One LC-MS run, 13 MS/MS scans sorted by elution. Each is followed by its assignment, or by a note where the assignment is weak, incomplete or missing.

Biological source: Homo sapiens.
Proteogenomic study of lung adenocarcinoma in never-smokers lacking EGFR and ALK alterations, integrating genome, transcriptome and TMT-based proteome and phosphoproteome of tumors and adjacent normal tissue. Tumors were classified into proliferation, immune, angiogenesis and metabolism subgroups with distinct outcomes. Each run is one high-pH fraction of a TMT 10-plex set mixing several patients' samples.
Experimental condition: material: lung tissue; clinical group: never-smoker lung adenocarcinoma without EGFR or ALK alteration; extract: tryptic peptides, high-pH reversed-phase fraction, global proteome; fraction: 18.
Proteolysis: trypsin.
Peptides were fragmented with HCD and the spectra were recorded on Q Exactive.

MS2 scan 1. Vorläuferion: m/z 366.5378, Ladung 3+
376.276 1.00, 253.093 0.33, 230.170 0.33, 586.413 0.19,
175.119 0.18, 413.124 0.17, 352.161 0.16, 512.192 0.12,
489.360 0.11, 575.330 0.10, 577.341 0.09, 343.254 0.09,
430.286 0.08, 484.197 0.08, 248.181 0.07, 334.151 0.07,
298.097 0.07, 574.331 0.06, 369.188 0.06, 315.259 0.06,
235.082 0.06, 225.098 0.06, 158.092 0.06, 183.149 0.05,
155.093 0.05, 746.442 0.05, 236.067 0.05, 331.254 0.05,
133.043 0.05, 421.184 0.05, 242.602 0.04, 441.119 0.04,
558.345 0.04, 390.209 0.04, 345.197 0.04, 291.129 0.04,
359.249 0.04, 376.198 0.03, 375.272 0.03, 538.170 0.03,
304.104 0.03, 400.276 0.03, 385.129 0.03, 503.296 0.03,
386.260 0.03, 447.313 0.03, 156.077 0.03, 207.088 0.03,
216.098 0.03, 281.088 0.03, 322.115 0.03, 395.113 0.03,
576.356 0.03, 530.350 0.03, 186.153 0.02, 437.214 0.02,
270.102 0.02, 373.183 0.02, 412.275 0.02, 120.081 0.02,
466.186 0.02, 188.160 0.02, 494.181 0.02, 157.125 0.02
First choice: VDHC(cam)PIK(tmt) (prob. 95%)
PTMs: carbamidomethylation on C4 and a TMT 6/10/11-plex tag on K7
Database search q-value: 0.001
From protein: Peptidyl-prolyl cis-trans isomerase FKBP2 (FKBP2, P26885)
Location: 39-45
Observed mass: 1096.592 Da
Matched peaks:
  133.043 immonium C(cam)
  230.170 cleaved tag
  334.151 b3-H2O
  352.161 b3
  359.249 y1-NH3
  376.276 y1
  413.124 DHC(cam) internal
  484.197 a4
  489.360 y2
  494.181 b4-H2O
  512.192 b4
  586.413 y3
  746.442 y4

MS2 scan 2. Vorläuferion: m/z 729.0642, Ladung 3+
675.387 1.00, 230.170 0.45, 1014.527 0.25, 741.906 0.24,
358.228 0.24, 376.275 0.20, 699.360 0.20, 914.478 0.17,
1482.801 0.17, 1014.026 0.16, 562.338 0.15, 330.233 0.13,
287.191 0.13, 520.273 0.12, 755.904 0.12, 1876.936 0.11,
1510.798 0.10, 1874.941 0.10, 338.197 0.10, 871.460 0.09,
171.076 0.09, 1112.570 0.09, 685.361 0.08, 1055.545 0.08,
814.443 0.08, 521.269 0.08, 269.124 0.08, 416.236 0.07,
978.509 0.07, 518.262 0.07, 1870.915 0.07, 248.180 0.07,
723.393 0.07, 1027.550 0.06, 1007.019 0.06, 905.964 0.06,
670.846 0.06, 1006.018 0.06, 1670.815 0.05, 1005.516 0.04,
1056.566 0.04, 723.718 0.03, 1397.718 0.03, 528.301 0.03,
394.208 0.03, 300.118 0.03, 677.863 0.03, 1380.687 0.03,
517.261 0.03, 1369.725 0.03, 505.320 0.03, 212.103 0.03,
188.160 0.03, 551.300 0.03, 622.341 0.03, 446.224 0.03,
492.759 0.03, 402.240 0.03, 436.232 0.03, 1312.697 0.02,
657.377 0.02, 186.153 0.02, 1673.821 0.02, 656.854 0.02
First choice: (tmt)-GAP(ox)GFRGP(ox)AGPNGIP(ox)GEK(tmt) (prob. 60%); else (tmt)-GAP(ox)GFRGPAGP(ox)NGIP(ox)GEK(tmt) (prob. 10%); else something unlisted (prob. 30%)
Observed mass: 2184.171 Da
Matched peaks, assuming the first:
  171.076 P(ox)G internal
  212.103 PN internal
  230.170 cleaved tag
  269.124 GPN internal
  287.191 b1
  300.118 P(ox)GE internal
  330.233 a2
  338.197 y4²⁺
  358.228 b2
  376.275 y1
  416.236 b6²⁺
  436.232 b7-NH3²⁺
  492.759 b8-NH3²⁺
  505.320 y2
  528.301 b4
  562.338 y3
  657.377 y4-H2O
  670.846 b12²⁺
  675.387 y4
  677.863 y12²⁺
  699.360 b13²⁺
  723.393 p-NH3³⁺
  755.904 b14²⁺
  814.443 b6-NH3
  871.460 b7-NH3
  905.964 y16-NH3²⁺
  914.478 y16²⁺
  1055.545 b9-NH3
  1112.570 b10-NH3
  1369.725 a13
  1380.687 b13-NH3
  1397.718 b13
  1482.801 a14
  1510.798 b14

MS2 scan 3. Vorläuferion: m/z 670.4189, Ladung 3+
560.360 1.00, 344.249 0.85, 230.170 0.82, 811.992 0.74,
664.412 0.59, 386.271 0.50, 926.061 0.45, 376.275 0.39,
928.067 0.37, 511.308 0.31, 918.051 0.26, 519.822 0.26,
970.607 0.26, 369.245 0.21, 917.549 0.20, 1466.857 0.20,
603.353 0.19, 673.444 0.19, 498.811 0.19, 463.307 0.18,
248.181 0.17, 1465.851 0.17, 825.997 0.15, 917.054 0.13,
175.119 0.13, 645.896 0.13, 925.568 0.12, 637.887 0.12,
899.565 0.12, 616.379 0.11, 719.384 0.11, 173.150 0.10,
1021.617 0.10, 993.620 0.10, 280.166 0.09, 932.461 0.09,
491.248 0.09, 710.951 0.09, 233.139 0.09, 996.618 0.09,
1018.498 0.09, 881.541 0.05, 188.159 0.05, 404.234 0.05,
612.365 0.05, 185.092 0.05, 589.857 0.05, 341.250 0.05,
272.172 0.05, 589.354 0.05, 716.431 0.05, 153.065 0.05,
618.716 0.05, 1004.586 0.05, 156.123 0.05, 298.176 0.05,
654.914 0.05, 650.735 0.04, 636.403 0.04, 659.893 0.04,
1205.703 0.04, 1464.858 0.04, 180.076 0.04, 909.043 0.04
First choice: (tmt)-RPAVASARPSILPSK(tmt) at M+1 (prob. 90%)
PTMs: a TMT 6/10/11-plex tag on the N-terminus and a TMT 6/10/11-plex tag on K15
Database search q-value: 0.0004
From protein: Microtubule-associated protein 4 (MAP4, P27816)
Location: 755-769
Observed mass: 2008.235 Da (M+1 peak)
Matched peaks:
  185.092 PS internal
  230.170 cleaved tag
  272.172 y3-NH3²⁺
  280.166 PSI-H2O internal
  298.176 PSI internal
  376.275 y1
  386.271 b1
  463.307 y2
  511.308 b8-NH3²⁺
  519.822 b8²⁺
  560.360 y3
  603.353 b10-NH3²⁺
  636.403 b4-NH3
  659.893 b11-NH3²⁺
  664.412 p-NH3³⁺
  673.444 y4
  716.431 b12-NH3²⁺
  811.992 y14²⁺
  970.607 y7
  1021.617 b8-NH3
  1205.703 b10-NH3

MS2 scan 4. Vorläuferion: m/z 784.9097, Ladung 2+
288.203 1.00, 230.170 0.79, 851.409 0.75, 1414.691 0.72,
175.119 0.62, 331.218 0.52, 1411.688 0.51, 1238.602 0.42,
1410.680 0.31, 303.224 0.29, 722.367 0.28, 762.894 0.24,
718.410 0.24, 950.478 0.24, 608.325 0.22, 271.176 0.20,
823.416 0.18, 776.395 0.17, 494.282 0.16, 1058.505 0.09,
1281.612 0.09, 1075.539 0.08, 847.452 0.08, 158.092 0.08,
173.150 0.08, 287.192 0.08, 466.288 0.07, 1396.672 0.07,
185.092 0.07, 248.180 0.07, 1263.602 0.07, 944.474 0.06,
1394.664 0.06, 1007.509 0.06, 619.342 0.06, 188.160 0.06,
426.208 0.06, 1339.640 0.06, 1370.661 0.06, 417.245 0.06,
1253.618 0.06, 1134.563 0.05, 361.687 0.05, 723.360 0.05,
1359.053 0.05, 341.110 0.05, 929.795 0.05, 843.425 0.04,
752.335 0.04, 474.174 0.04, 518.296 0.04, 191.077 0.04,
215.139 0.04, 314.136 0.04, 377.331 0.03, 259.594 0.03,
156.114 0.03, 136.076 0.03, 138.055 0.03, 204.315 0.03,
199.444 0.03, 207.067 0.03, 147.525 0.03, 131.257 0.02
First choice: (tmt)-TYNNEVTTEIR (prob. 99%)
PTMs: a TMT 6/10/11-plex tag on the N-terminus
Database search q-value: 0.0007
From protein: Collagen alpha-3(VI) chain (COL6A3, P12111)
Location: 2449-2459
Observed mass: 1567.805 Da
Cleavage: one end was not made by the enzyme
Matched peaks:
  136.076 immonium Y
  158.092 y1-NH3
  175.119 y1
  230.170 cleaved tag
  271.176 y2-NH3
  288.203 y2
  303.224 a1
  331.218 b1
  417.245 y3
  466.288 a2
  494.282 b2
  518.296 y4
  608.325 b3
  619.342 y5
  718.410 y6
  722.367 b4
  776.395 p-NH3²⁺
  823.416 a5
  847.452 y7
  851.409 b5
  944.474 y8-NH3
  950.478 b6
  1058.505 y9-NH3
  1075.539 y9
  1134.563 b8-H2O
  1238.602 y10
  1253.618 a9
  1263.602 b9-H2O
  1281.612 b9

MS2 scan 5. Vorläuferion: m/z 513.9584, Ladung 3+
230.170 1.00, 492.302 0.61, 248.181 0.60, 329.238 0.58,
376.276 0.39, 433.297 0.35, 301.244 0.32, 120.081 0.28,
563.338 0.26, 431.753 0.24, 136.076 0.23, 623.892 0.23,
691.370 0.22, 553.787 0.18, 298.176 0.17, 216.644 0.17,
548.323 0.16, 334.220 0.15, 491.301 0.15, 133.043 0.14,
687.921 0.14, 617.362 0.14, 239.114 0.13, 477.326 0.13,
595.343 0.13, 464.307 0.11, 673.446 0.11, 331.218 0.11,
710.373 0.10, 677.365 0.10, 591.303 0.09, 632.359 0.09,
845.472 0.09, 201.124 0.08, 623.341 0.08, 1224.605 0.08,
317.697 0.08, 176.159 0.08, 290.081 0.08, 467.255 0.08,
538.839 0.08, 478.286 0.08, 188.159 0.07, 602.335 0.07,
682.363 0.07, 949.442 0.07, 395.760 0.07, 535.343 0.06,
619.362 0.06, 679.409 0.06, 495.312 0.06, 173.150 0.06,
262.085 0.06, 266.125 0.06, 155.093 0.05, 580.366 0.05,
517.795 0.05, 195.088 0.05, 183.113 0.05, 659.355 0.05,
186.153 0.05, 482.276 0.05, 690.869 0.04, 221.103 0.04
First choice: (tmt)-TFRLDEDGK(tmt) at M+1 (prob. 99%)
PTMs: a TMT 6/10/11-plex tag on the N-terminus and a TMT 6/10/11-plex tag on K9
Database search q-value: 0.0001
From protein: Small G protein signaling modulator 3 (SGSM3, Q96HU1)
Location: 616-624
Observed mass: 1538.853 Da (M+1 peak)
Matched peaks:
  120.081 immonium F
  230.170 cleaved tag
  317.697 b3²⁺
  331.218 b1
  376.276 y1
  431.753 b5²⁺
  433.297 y2
  478.286 b2
  548.323 y3
  553.787 b7²⁺
  617.362 b3-NH3
  659.355 y4-H2O
  677.365 y4
  845.472 b5-NH3

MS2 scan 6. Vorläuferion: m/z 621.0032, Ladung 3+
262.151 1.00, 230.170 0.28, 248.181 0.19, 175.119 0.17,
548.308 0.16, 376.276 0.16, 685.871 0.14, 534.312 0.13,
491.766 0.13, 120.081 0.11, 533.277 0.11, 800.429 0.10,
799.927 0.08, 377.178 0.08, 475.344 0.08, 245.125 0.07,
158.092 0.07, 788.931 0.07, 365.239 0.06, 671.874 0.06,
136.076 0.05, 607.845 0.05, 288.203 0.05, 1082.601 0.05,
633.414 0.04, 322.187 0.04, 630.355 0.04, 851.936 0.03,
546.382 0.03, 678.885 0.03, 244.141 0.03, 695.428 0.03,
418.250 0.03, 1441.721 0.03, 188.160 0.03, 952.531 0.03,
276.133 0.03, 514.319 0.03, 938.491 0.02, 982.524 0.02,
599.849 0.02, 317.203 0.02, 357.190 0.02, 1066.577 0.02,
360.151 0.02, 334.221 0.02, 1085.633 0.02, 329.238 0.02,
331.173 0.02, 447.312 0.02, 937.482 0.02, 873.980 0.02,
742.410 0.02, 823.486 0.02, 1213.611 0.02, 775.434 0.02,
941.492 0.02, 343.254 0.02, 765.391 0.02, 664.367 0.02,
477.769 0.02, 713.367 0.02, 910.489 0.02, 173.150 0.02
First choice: (tmt)-DLMHGLITLM(ox)LDSR at M+1 (prob. 40%); else (tmt)-DLM(ox)HGLITLMLDSR at M+1 (prob. 10%); else something unlisted (prob. 50%)
Observed mass: 1859.988 Da (M+1 peak)
Matched peaks, assuming the first:
  158.092 y1-NH3
  175.119 y1
  230.170 cleaved tag
  244.141 y2-H2O
  245.125 y2-NH3
  262.151 y2
  317.203 a1
  360.151 y3-NH3
  377.178 y3
  685.871 b10²⁺
  742.410 b11²⁺
  765.391 b5-H2O
  799.927 b12²⁺
  800.429 b12²⁺ iso1

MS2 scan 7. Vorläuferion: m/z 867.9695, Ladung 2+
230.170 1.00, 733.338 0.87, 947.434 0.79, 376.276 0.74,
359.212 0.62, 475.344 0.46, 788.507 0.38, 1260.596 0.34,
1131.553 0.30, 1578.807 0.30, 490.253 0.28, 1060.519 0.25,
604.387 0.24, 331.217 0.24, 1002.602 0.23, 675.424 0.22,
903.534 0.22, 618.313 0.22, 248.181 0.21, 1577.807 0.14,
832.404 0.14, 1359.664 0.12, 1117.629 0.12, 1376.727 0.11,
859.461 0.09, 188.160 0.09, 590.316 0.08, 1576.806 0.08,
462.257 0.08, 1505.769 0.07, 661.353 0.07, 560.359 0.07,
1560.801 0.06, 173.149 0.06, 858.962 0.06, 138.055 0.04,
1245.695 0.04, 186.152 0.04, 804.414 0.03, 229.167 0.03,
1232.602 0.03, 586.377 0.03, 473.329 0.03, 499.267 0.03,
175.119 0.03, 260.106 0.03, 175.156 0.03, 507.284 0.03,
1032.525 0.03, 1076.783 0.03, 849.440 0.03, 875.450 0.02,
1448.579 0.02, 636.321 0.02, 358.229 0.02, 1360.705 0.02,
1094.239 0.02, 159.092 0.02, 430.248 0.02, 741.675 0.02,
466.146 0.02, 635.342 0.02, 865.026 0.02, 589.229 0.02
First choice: (tmt)-EMQDVDLAEVK(tmt) (prob. 99%)
PTMs: a TMT 6/10/11-plex tag on the N-terminus and a TMT 6/10/11-plex tag on K11
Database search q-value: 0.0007
From protein: Protein NDRG1 (NDRG1, Q92597)
Location: 4-14
Observed mass: 1733.924 Da
Matched peaks:
  230.170 cleaved tag
  260.106 MQ internal
  331.217 a1
  359.212 b1
  376.276 y1
  462.257 a2
  475.344 y2
  490.253 b2
  586.377 y3-H2O
  590.316 a3
  604.387 y3
  618.313 b3
  675.424 y4
  733.338 b4
  788.507 y5
  804.414 a5
  832.404 b5
  858.962 p-H2O²⁺
  859.461 p-NH3²⁺
  903.534 y6
  947.434 b6
  1002.602 y7
  1032.525 a7
  1060.519 b7
  1117.629 y8
  1131.553 b8
  1232.602 a9
  1245.695 y9
  1260.596 b9
  1359.664 b10
  1376.727 y10

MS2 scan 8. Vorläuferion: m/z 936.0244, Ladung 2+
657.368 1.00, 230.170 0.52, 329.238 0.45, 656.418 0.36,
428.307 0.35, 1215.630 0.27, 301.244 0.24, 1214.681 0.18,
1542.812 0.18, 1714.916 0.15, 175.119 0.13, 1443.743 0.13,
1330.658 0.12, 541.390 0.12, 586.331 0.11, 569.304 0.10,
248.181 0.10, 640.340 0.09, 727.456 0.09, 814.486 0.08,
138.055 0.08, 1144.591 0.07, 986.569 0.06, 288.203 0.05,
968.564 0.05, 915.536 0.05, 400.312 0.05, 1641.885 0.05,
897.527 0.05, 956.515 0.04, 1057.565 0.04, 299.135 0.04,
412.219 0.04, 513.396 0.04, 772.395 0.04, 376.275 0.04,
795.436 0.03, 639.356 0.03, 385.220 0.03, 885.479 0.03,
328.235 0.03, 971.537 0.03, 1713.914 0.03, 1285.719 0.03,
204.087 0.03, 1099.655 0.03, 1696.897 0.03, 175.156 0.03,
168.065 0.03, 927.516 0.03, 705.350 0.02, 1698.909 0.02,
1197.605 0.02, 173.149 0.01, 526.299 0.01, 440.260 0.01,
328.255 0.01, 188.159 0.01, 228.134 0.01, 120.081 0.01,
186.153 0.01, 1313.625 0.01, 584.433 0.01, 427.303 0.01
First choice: (tmt)-VVIDASTAIDAPSNLR (prob. 99%)
PTMs: a TMT 6/10/11-plex tag on the N-terminus
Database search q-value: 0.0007
From protein: Fibronectin (FN1, P02751)
Location: 1986-2001
Observed mass: 1870.034 Da
Cleavage: one end was not made by the enzyme
Matched peaks:
  175.119 y1
  228.134 NL internal
  230.170 cleaved tag
  288.203 y2
  299.135 PSN internal
  301.244 a1
  329.238 b1
  385.220 y3-NH3
  400.312 a2
  412.219 PSNL internal
  428.307 b2
  513.396 a3
  541.390 b3
  569.304 y5-NH3
  586.331 y5
  639.356 y6-H2O
  640.340 y6-NH3
  656.418 b4
  657.368 y6
  727.456 b5
  772.395 y7
  814.486 b6
  885.479 y8
  897.527 b7-H2O
  915.536 b7
  927.516 p-NH3²⁺
  956.515 y9
  968.564 b8-H2O
  986.569 b8
  1057.565 y10
  1099.655 b9
  1144.591 y11
  1214.681 b10
  1215.630 y12
  1285.719 b11
  1313.625 y13-NH3
  1330.658 y13
  1443.743 y14
  1542.812 y15

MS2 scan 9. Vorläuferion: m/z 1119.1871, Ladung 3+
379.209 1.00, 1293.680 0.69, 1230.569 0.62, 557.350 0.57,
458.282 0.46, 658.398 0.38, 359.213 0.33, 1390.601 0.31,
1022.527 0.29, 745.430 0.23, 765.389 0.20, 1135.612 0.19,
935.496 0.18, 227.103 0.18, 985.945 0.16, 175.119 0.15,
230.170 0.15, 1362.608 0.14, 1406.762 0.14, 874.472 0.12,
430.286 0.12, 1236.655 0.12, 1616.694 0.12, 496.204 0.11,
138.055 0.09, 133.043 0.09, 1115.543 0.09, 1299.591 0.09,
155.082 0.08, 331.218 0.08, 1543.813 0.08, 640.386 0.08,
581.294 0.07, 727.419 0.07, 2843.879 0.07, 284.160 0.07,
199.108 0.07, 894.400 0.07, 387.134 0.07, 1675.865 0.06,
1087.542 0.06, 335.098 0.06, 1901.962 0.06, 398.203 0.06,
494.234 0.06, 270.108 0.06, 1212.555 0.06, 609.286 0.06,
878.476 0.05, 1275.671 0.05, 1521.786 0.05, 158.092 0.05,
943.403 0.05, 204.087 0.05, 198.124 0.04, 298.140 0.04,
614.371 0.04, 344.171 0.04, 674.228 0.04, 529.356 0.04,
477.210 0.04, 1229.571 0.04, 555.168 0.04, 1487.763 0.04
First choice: (tmt)-EVVTSED(-h2o)GSDC(cam)PEAM(ox)DLGTLSGIGTLDGFR (prob. 35%); else (tmt)-EVVTSEDGS(-h2o)DC(cam)PEAM(ox)DLGTLSGIGTLDGFR (prob. 25%); else (tmt)-EVVTSEDGSD(-h2o)C(cam)PEAM(ox)DLGTLSGIGTLDGFR (prob. 25%); else something unlisted (prob. 15%)
From protein: Fibrinogen alpha chain (FGA, P02671)
Location: 481-510
Observed mass: 3354.539 Da
Matched peaks, assuming the first:
  133.043 immonium C(cam)
  158.092 y1-NH3
  175.119 y1
  199.108 PE-CO internal
  227.103 PE internal
  230.170 cleaved tag
  298.140 PEA internal
  331.218 a1
  359.213 b1
  379.209 y3
  387.134 C(cam)PE internal
  430.286 a2
  458.282 b2
  477.210 y4-NH3
  494.234 y4
  529.356 a3
  557.350 b3
  640.386 b4-H2O
  658.398 b4
  727.419 b5-H2O
  745.430 b5
  765.389 y7
  874.472 b6
  878.476 y8
  935.496 y9
  1022.527 y10
  1087.542 a9
  1115.543 b9
  1135.612 y11
  1212.555 b10-H2O
  1230.569 b10
  1236.655 y12
  1275.671 y13-H2O
  1293.680 y13
  1362.608 a11
  1390.601 b11
  1406.762 y14
  1521.786 y15
  1616.694 b13
  1675.865 y17-CH4SO
  1901.962 y19-CH4SO

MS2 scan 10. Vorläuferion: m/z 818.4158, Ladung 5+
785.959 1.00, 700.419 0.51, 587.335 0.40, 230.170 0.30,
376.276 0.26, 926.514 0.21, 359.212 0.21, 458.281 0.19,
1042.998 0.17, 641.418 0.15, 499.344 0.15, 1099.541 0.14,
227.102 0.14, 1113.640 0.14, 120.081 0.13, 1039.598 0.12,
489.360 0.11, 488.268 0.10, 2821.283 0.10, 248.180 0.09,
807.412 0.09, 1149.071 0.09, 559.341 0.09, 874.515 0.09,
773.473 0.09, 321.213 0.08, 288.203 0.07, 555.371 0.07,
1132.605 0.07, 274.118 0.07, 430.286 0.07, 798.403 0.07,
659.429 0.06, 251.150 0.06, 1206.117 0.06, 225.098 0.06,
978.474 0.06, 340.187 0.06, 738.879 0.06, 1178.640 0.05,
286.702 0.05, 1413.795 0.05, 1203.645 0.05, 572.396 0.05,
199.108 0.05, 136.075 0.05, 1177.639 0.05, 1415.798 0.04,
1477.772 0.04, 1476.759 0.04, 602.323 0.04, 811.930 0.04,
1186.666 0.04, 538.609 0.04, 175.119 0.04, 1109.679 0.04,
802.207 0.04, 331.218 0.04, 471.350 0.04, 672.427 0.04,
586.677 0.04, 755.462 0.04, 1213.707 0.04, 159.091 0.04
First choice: (tmt)-SNGVLPELFQC(cam)HGTADELVLHSWAEETNSM(ox)LK(tmt) at M+1 (prob. 80%); else something unlisted (prob. 20%)
Observed mass: 4087.043 Da (M+1 peak)
Matched peaks:
  120.081 immonium F
  159.091 immonium W
  230.170 cleaved tag
  340.187 LPE internal
  376.276 y1
  471.350 y2-H2O
  488.268 b3
  489.360 y2
  559.341 a4
  572.396 y3-CH4SO
  587.335 b4
  659.429 y4-CH4SO
  672.427 a5
  700.419 b5
  773.473 y5-CH4SO
  874.515 y6-CH4SO
  926.514 b7
  978.474 b16²⁺
  1039.598 b8
  1042.998 b17²⁺
  1099.541 b18²⁺
  1132.605 y8-CH4SO
  1149.071 b19²⁺
  1186.666 b9
  1203.645 y9-CH4SO
  1476.759 y11-CH4SO
  1477.772 y11-CH4SO iso1

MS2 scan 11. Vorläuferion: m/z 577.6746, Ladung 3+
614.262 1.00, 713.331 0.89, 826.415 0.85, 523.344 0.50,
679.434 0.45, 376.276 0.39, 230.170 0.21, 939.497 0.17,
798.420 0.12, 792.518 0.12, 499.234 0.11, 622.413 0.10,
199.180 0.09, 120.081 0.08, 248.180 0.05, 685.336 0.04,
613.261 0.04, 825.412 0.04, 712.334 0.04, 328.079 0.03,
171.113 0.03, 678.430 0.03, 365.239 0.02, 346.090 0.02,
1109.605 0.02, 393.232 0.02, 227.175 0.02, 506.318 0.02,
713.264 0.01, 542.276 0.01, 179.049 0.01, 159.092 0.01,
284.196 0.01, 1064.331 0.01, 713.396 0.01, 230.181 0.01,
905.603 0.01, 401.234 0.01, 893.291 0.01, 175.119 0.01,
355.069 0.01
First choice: (tmt)-D(-h2o)GDDVIIIGVFK(tmt) (prob. 45%); else (tmt)-DGD(-h2o)DVIIIGVFK(tmt) (prob. 45%); else something unlisted (prob. 10%)
From protein: Protein disulfide-isomerase A4 (PDIA4, P13667)
Location: 302-313
Observed mass: 1730.002 Da
Matched peaks, assuming the first:
  120.081 immonium F
  171.113 IG internal
  199.180 II-CO internal
  227.175 II internal
  230.170 cleaved tag
  284.196 IIG internal
  376.276 y1
  499.234 b3
  506.318 y2-NH3
  523.344 y2
  614.262 b4
  622.413 y3
  679.434 y4
  685.336 a5
  713.331 b5
  792.518 y5
  798.420 a6
  826.415 b6
  905.603 y6
  939.497 b7
  1109.605 b9

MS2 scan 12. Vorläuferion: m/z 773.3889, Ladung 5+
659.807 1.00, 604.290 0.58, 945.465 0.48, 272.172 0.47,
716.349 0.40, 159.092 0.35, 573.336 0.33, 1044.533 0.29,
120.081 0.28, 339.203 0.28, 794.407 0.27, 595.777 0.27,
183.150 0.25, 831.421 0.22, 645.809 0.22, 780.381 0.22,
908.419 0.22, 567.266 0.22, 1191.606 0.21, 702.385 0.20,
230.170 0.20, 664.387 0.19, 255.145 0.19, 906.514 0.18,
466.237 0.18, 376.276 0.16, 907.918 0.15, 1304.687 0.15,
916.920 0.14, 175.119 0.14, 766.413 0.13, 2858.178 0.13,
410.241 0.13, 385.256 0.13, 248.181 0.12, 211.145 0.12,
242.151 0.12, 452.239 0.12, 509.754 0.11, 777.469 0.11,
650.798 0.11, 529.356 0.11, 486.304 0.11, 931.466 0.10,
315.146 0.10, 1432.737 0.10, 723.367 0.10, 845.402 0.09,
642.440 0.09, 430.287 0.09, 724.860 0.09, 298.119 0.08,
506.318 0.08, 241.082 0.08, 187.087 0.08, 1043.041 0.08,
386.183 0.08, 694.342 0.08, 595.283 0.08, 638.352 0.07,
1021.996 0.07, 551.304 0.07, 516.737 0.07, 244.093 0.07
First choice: (tmt)-YLC(cam)GAHSDGQLQEGSPIQAWQLFVNEESTIPR at M+3 (prob. 98%)
PTMs: a TMT 6/10/11-plex tag on the N-terminus and carbamidomethylation on C3
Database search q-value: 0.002
From protein: Polymeric immunoglobulin receptor (PIGR, P01833)
Location: 323-354
Observed mass: 3861.908 Da (M+3 peak)
Matched peaks:
  120.081 immonium F
  159.092 immonium W
  175.119 y1
  183.150 PI-CO internal
  211.145 PI internal
  230.170 cleaved tag
  242.151 QL internal
  244.093 NE internal
  255.145 y2-NH3
  272.172 y2
  315.146 WQ internal
  339.203 PIQ internal
  385.256 y3
  386.183 QAW internal
  410.241 PIQA internal
  466.237 b6²⁺
  486.304 y4
  506.318 b2
  509.754 b7²⁺
  567.266 b8²⁺
  573.336 y5
  595.777 b9²⁺
  638.352 a3
  650.798 b10-H2O²⁺
  659.807 b10²⁺
  694.342 y31⁵⁺
  702.385 y6
  716.349 b11²⁺
  723.367 b4
  766.413 a5
  780.381 b12²⁺
  794.407 b5
  831.421 y7
  907.918 b15-H2O²⁺
  908.419 b15-NH3²⁺
  916.920 b15²⁺
  931.466 b6
  945.465 y8
  1021.996 b17²⁺
  1044.533 y9
  1191.606 y10
  1304.687 y11
  1432.737 y12

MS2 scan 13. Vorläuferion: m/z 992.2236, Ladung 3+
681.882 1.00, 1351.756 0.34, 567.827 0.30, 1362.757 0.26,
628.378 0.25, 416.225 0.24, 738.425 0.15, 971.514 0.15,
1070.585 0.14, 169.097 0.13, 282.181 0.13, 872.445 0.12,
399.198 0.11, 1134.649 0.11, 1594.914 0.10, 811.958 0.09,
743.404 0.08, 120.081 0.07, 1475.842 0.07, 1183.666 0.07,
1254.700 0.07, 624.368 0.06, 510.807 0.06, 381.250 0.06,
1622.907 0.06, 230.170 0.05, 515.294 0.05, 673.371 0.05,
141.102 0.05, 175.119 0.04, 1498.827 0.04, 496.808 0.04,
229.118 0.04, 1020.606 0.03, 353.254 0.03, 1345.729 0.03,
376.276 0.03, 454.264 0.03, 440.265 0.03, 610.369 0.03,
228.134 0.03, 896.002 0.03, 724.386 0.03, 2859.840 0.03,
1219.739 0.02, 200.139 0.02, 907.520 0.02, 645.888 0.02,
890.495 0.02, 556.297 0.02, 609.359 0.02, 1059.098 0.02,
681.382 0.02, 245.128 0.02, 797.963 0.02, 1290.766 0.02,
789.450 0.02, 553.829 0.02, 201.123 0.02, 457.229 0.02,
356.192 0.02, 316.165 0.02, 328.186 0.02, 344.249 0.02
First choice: (tmt)-RLYGSTLNIDLFPALVVEDLVPGSR at M+1 (prob. 99%)
PTMs: a TMT 6/10/11-plex tag on the N-terminus
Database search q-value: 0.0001
From protein: Peroxidasin homolog (PXDN, Q92626)
Location: 1203-1227
Observed mass: 2973.649 Da (M+1 peak)
Matched peaks:
  120.081 immonium F
  141.102 PA-CO internal
  169.097 PA internal
  175.119 y1
  200.139 LN-CO internal
  201.123 ID-CO internal
  228.134 LN internal
  229.118 ID internal
  230.170 cleaved tag
  245.128 y2-NH3
  282.181 PAL internal
  316.165 FPA internal
  328.186 VVE internal
  381.250 PALV internal
  399.198 y4-NH3
  416.225 y4
  454.264 b6²⁺
  457.229 VEDL internal
  510.807 b7²⁺
  515.294 y5
  567.827 b8²⁺
  609.359 PALVVE internal
  610.369 y6-H2O
  624.368 b9²⁺
  628.378 y6
  673.371 b10-NH3²⁺
  681.882 b10²⁺
  738.425 b11²⁺
  743.404 y7
  789.450 b5-NH3
  811.958 b12²⁺
  872.445 y8
  890.495 b6-NH3
  896.002 b14²⁺
  907.520 b6
  971.514 y9
  1020.606 b7
  1070.585 y10
  1134.649 b8
  1183.666 y11
  1254.700 y12
  1345.729 b10-NH3
  1351.756 y13
  1362.757 b10
  1475.842 b11
  1498.827 y14
  1594.914 a12
  1622.907 b12